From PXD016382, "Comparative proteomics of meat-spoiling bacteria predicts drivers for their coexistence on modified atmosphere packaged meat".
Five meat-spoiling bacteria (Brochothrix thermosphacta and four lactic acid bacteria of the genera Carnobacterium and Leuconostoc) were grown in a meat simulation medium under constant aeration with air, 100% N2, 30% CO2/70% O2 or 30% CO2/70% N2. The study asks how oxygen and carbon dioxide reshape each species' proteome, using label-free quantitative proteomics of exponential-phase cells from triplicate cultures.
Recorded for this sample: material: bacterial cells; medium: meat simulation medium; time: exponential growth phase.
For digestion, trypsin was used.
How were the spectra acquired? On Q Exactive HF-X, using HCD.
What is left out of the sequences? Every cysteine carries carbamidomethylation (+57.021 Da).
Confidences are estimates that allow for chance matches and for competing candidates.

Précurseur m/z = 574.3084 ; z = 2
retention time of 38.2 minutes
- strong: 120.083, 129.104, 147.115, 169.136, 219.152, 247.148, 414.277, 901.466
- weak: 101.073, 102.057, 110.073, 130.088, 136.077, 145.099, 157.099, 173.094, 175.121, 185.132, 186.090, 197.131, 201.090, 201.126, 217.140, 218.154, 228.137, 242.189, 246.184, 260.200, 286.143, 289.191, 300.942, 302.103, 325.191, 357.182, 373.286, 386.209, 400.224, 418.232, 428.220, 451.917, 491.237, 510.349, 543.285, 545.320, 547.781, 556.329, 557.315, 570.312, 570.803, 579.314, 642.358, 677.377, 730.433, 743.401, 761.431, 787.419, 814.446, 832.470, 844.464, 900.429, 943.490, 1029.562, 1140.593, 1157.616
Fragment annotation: y1 147.12; y2 246.18; y4 414.28; y5 545.32; y7 787.42; y9 901.47; b2 247.15; y1-H2O 129.10; y1-NH3 130.09; a2 219.15; VG internal 157.10; Imm-Q 101.07; Imm-F 120.08
Peptide call: FVGGNQMPAVK (0.99)
Elemental formula: C51H82N14O14S | Monoisotopic mass: 1146.5856 Da | Share of listed intensity explained: 49% | Backbone bonds with an ion: 6 of 10 | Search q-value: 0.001 | Residues whose order the peaks leave open: F1-V2, N5-Q6, P8-A9
Looks chimeric with: LKDGEVTAEPVQGQNGYHIIK (4+, m/z 574.81): b2 242.19; y2 260.20; y3 373.29; y4 510.35; b5 543.29; b6 642.36; y6 730.43; b7 743.40; b8 814.45; b9 943.49; y9 1029.56; y10 1157.62